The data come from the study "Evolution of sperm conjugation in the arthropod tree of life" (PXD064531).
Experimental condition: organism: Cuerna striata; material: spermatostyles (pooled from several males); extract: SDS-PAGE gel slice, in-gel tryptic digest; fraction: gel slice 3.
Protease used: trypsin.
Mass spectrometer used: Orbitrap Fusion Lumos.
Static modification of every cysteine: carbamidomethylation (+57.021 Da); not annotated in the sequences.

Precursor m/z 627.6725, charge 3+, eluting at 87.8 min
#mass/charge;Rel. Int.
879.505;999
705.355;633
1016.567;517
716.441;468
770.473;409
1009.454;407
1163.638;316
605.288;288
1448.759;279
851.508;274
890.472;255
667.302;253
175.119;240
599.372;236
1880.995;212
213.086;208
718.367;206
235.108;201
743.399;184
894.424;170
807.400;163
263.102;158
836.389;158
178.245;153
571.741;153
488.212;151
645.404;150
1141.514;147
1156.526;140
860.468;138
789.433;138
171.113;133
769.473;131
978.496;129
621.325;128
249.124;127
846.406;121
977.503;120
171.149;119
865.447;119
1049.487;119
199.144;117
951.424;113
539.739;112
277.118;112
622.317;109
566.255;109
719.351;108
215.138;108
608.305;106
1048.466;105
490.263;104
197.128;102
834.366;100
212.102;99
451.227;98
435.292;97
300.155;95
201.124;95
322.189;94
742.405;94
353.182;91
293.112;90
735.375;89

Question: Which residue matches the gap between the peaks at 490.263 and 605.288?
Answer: Spacing 115.025 -> asparagine (N) with deamidation, residue mass 115.027.

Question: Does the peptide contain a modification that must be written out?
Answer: Yes. Modification(s): deamidation on N11.

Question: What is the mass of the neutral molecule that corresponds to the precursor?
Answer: Neutral mass = 3 × (m/z − 1.00728) = 1879.996 Da.

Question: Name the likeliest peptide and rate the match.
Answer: RYIVIAYHFLN(deam)GASQK
Posterior probability: 0.98

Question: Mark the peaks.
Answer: y5 at 490.26 | y6 at 605.29 | y7 at 718.37 | y8 at 865.45 | b5 at 645.40 | b6 at 716.44 | b7 at 879.51 | b8 at 1016.57 | b9 at 1163.64 | b12 at 1448.76 | a7 at 851.51 | parent at 1881.00

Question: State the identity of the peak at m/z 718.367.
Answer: The signal at m/z 718.367 is annotated y7: the last 7 residues (LNGASQK), charge 1+.

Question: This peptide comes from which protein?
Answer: MICOS complex subunit (g.16532, A0A1B6GI54, Cuerna arida), residues 177 to 192.

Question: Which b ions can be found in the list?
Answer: b5, b6, b7, b8, b9 and b12.

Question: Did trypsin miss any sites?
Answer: 1: after R1.